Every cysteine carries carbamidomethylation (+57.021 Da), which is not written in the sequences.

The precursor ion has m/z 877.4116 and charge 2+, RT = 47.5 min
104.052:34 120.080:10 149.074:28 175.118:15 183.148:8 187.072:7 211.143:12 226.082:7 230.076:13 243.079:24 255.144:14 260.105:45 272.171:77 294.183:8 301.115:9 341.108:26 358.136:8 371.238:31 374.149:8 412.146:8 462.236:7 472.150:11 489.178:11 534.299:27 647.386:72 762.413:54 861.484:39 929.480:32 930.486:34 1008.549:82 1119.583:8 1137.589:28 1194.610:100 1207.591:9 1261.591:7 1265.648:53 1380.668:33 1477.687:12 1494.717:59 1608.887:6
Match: MQNDAGEFVDLYVPR
Est. probability: 0.99
Chemical formula: C77H116N20O25S; Theoretical neutral mass: 1752.8141 Da; Precursor mass error: -3.1 ppm; Bonds covered: 13 of 14
Ions assigned: Imm-M = 104.05, Imm-F = 120.08, y1 = 175.12, DA internal = 187.07, ND internal = 230.08, b2-17 = 243.08, y2-17 = 255.14, b2 = 260.11, y2 = 272.17, NDA internal = 301.12, QND internal = 358.14, y3 = 371.24, b3 = 374.15, b4-17 = 472.15, b4 = 489.18, y4 = 534.30, y5 = 647.39, y6 = 762.41, y7 = 861.48, y8 = 1008.55, y9-18 = 1119.58, y9 = 1137.59, y10 = 1194.61, y11 = 1265.65, y12 = 1380.67, y13-17 = 1477.69, y13 = 1494.72

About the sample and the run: The sample: run type: standard. Note that fragmentation was by HCD. Source: synthetic peptides.